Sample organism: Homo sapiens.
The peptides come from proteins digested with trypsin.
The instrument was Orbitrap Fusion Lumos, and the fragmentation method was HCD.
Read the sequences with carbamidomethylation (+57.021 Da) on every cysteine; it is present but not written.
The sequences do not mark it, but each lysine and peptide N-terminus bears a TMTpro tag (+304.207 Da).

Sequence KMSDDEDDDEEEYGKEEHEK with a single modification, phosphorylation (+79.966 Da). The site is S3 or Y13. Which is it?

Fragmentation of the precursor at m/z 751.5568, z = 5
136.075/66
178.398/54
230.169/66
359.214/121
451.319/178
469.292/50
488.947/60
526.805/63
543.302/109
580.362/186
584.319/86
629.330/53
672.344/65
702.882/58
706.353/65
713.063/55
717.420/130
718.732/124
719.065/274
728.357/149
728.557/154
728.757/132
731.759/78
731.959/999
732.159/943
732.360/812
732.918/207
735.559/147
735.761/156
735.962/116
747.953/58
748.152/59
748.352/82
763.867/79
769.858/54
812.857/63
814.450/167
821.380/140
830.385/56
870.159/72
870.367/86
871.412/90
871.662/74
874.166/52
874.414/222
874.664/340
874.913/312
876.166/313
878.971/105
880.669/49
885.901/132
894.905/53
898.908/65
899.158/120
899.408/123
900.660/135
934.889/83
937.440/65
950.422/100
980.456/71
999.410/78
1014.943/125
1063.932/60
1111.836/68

Assigned site S3: KMS[+79.9663]DDEDDDEEEYGKEEHEK. It is S3, and not Y13, that fits y(8)+++ at 543.302, y(8)++ at 814.450 and y(9)++ at 878.971.

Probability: 0.99
Peak identities: 731.959 is p-H3PO4^5 | 732.159 is p-H3PO4^5 isotope | 732.360 is p-H3PO4^5 2nd isotope | 732.918 is y(7)++ | 580.362 is y(2) | 451.319 is y(1) | 814.450 is y(8)++ | 821.380 is b(9)-H3PO4++ | 885.901 is b(10)-H3PO4++ | 717.420 is y(3) | 1014.943 is b(12)-H3PO4++ | 359.214 is y(3)++ | 543.302 is y(8)+++ | 878.971 is y(9)++ | 950.422 is b(11)-H3PO4++ | 870.367 is b(9)++ | 584.319 is b(5)-H3PO4++ | 934.889 is b(10)++ | 748.352 is p-NH3^5 isotope | 763.867 is b(8)-H3PO4++ | 999.410 is b(11)++ | 136.075 is imm. Y | 706.353 is b(7)-H3PO4++ | 672.344 is y(11)+++ | 526.805 is b(4)-H3PO4++ | 812.857 is b(8)++ | 1063.932 is b(12)++ | 488.947 is y(7)+++ | 748.152 is p-NH3^5 | 747.953 is p-H2O^5 | 830.385 is y(15)+++ | 629.330 is y(10)+++ | 469.292 is b(3)-H3PO4++